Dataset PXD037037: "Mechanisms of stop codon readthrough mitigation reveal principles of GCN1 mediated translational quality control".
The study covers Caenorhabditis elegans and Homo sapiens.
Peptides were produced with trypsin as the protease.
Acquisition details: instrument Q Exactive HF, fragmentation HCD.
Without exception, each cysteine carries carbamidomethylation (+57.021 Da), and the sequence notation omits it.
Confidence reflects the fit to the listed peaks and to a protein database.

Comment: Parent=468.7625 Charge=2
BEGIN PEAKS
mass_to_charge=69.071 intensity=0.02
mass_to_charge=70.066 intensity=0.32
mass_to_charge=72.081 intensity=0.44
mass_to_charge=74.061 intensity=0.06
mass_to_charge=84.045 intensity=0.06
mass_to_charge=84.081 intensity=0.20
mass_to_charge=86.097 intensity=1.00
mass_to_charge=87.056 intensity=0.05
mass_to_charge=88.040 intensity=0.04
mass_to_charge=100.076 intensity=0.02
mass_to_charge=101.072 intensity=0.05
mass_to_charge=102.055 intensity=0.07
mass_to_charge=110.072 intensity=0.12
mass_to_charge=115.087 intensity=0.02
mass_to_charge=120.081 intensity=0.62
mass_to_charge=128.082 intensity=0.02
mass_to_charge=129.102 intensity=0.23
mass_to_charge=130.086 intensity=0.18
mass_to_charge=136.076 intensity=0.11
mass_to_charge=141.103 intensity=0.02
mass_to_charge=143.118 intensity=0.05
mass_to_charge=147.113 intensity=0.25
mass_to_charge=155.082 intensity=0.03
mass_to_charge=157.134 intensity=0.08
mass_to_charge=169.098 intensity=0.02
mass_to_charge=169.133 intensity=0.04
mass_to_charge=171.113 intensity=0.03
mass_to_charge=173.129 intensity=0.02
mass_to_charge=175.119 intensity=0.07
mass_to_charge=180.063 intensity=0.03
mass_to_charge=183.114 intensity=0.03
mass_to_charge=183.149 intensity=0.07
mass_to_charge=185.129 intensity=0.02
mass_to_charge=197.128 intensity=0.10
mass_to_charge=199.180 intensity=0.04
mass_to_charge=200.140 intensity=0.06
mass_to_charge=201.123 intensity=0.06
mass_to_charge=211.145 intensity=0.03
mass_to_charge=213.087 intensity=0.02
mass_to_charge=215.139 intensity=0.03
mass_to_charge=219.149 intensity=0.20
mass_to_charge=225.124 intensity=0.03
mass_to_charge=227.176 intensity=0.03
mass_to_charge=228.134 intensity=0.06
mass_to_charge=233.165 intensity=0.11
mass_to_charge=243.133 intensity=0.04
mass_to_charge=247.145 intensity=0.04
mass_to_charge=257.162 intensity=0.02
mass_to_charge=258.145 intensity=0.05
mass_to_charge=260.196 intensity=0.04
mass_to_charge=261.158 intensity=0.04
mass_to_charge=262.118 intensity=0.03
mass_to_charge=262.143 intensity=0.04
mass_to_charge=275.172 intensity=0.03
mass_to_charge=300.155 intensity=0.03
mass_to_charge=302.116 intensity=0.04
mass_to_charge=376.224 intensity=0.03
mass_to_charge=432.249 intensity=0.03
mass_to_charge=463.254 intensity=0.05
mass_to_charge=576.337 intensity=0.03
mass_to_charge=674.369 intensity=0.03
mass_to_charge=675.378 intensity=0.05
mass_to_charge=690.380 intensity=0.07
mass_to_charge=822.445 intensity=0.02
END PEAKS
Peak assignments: 86.097 imm. L/I, 120.081 imm. F, 72.081 imm. V, 147.113 y1, 129.102 y1-H2O, 219.149 a2, 84.081 imm. K-NH3, 130.086 y1-NH3, 690.380 y6, 84.045 imm. Q-NH3, 74.061 imm. T, 228.134 int(NI), 200.140 int(NI-CO), 201.123 int(IS), 463.254 y4, 87.056 imm. N, 258.145 y2-NH3, 101.072 imm. Q, 247.145 b2, 376.224 y3, 275.172 y2, 262.118 int(FN), 183.114 int(IS-H2O), 576.337 y5, 257.162 y2-H2O, 173.129 int(IS-CO)
ID: VFNISTQK
Match confidence: 99%
PTMs: none
Elemental formula: C42H69N11O13
Theoretical neutral mass: 935.5076 Da
Precursor mass error: +3.0 ppm
From protein: Small ribosomal subunit protein eS4 (rps-4, Q9N3X2)
Taxon: Caenorhabditis elegans
Precursor neutral mass: 935.510 Da
Peptide ends: one end was not made by the enzyme
Residues whose order the peaks leave open: V1-F2